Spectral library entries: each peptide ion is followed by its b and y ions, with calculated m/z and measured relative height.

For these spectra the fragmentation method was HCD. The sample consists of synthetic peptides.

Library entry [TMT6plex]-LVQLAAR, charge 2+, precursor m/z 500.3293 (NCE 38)
- 175.1190 : 100 y1
- 246.1561 : 6 y2
- 317.1932 : 8 y3
- 343.2543 : 41 b1
- 430.2773 : 9 y4
- 442.3227 : 37 b2
- 558.3358 : 17 y5
- 570.3813 : 78 b3
- 657.4042 : 36 y6
- 683.4653 : 47 b4
- 754.5024 : 38 b5
- 825.5396 : 17 b6

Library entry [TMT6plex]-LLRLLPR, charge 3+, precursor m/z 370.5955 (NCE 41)
- 136.5895 : 2 y2++
- 175.1190 : 89 y1
- 193.1315 : 2 y3++
- 272.1717 : 74 y2
- 306.7234 : 100 b3++
- 327.7241 : 3 y5++
- 343.2543 : 93 b1
- 363.2654 : 14 b4++
- 384.2661 : 15 y6++
- 385.2558 : 27 y3
- 419.8074 : 6 b5++
- 456.3383 : 34 b2
- 498.3398 : 35 y4
- 612.4395 : 4 b3
- 725.5235 : 3 b4

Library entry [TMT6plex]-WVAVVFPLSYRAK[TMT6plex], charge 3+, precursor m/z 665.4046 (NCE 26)
- 376.2757 : 16 y1
- 383.7423 : 5 y4++
- 416.2495 : 49 b1
- 447.3128 : 18 y2
- 515.3179 : 37 b2
- 532.3267 : 24 y7++
- 586.3550 : 19 b3
- 605.8609 : 23 y8++
- 655.3951 : 32 y9++
- 685.4235 : 27 b4
- 704.9293 : 30 y10++
- 740.4479 : 85 y11++
- 766.4773 : 3 y4
- 774.4504 : 13 b11++
- 784.4919 : 34 b5
- 789.9821 : 100 y12++
- 809.9690 : 9 b12++
- 853.5093 : 5 y5
- 931.5603 : 27 b6
- 1063.6461 : 16 y7
- 1141.6971 : 4 b8
- 1210.7146 : 6 y8
- 1309.7830 : 5 y9

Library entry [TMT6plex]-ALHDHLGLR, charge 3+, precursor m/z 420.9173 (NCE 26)
- 175.1190 : 48 y1
- 276.1788 : 42 b3++
- 288.2030 : 8 y2
- 298.1874 : 91 y5++
- 301.2073 : 17 b1
- 333.6923 : 80 b4++
- 345.2245 : 91 y3
- 355.7008 : 30 y6++
- 402.2217 : 80 b5++
- 414.2914 : 65 b2
- 424.2303 : 11 y7++
- 458.3085 : 100 y4
- 458.7637 : 17 b6++
- 487.2745 : 12 b7++
- 543.8165 : 6 b8++
- 551.3503 : 29 b3
- 595.3674 : 62 y5
- 666.3773 : 81 b4
- 710.3944 : 21 y6

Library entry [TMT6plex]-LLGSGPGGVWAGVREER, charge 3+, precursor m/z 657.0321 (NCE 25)
- 175.1190 : 29 y1
- 304.1616 : 75 y2
- 343.2543 : 18 b1
- 408.7198 : 3 y7++
- 433.2041 : 3 y3
- 456.3383 : 11 b2
- 501.7594 : 2 y8++
- 513.3598 : 3 b3
- 589.3052 : 2 y4
- 600.3918 : 3 b4
- 685.3522 : 4 y13++
- 728.8682 : 6 y14++
- 745.3951 : 2 y6
- 757.3790 : 19 y15++
- 768.9460 : 4 b14++
- 813.9210 : 30 y16++
- 816.4323 : 2 y7
- 833.4673 : 100 b15++
- 868.5090 : 10 b8
- 897.9886 : 37 b16++
- 967.5774 : 15 b9
- 1002.5115 : 3 y8
- 1153.6567 : 2 b10